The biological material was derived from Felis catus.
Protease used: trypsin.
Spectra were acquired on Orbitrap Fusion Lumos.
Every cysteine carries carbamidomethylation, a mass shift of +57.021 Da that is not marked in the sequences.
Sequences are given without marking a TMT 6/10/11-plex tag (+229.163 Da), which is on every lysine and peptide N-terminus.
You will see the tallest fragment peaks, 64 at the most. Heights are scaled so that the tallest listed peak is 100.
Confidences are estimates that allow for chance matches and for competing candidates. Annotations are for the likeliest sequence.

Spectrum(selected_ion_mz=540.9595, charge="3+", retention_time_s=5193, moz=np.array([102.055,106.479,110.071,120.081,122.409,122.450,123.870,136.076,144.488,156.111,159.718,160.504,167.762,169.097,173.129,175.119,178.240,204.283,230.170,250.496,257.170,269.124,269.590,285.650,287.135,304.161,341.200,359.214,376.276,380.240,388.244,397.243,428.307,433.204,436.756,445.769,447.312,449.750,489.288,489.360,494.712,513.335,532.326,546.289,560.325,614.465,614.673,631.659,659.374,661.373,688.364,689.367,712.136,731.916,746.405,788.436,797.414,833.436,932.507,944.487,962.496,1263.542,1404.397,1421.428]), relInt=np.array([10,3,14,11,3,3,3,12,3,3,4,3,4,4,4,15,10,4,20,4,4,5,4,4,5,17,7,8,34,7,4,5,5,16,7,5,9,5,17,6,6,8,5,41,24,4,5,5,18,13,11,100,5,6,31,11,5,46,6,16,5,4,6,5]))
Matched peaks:
175.119,y1
304.161,y2
433.204,y3
546.289,y4
659.374,y5
746.405,y6
833.436,y7
932.507,y8
388.244,b2
489.288,b3
560.325,b4
689.367,b5
788.436,b6
962.496,b8
287.135,y2-NH3
944.487,b8-H2O
532.326,a4
661.373,a5
102.055,imm E
230.170,whole tag
Best candidate: TGTAEVSSILEER (99%)
Formula: C65[13C]4H118N17[15N]O26
Monoisotopic mass: 1619.8569 Da
Intensity explained: 60%
Cleavages seen: 11 of 12
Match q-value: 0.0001
Protein match: ATP synthase subunit alpha (ATP5F1A, A0ABI7YD11)
Position in protein: 46-58
Observed mass: 1619.857 Da
Residues whose order the peaks leave open: T1-G2